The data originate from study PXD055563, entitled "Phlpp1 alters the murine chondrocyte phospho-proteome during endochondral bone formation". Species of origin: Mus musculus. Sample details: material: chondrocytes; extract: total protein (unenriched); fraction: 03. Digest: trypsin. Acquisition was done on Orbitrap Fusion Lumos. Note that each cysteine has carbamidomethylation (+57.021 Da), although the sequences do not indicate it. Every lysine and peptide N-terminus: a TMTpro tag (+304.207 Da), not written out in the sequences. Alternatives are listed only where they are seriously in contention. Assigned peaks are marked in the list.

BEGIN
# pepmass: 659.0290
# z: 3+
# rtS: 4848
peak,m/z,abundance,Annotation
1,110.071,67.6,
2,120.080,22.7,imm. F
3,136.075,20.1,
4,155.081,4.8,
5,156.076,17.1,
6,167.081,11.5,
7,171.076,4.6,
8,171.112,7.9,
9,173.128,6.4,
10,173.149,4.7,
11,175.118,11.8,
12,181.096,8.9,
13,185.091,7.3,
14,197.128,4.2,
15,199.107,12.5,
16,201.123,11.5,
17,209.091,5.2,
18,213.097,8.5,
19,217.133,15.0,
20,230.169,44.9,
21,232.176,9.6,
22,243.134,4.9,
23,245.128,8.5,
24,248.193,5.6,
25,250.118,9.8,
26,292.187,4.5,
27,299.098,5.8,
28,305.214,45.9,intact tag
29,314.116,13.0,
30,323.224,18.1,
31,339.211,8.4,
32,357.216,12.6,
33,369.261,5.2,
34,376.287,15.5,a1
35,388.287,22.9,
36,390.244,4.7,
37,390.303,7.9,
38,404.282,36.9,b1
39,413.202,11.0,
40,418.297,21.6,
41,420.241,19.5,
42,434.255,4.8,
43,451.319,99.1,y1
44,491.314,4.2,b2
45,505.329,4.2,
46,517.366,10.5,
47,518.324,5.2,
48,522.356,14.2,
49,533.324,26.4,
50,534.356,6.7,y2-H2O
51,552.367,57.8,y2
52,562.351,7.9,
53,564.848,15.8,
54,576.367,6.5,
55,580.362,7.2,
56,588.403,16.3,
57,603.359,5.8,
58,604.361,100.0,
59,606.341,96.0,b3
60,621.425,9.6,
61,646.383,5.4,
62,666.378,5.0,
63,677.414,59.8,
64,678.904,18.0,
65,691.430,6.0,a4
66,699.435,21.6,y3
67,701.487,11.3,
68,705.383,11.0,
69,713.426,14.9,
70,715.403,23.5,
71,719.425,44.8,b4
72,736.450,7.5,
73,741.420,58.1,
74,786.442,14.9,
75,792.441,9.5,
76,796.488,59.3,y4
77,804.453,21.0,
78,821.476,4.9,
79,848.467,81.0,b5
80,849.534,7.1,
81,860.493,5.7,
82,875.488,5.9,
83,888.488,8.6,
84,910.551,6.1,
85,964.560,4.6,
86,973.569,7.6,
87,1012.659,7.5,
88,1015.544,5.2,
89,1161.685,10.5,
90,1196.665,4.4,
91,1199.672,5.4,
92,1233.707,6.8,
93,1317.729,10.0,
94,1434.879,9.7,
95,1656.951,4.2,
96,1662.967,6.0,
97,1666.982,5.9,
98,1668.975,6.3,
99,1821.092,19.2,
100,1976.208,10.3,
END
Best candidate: VSDIEPSM[+15.9949]PFTK [near certain]
Modifications: oxidation on M8 | Formula: C76[13C]14H145N15[15N]4O27S | Monoisotopic mass: 1974.0629 Da | Source protein: Presequence protease, mitochondrial (Pitrm1, Q8K411) | Position in protein: 562-573 | Protein's organism: Mus musculus | Neutral mass: 1974.065 Da | Stretches of unproven order: P6-M8
Likely co-fragmented peptide: KLYDIDVAK, 3+, precursor 659.74. Ions: 522.356 = y2; 621.425 = y3; 736.450 = y4; 849.534 = y5; 964.560 = y6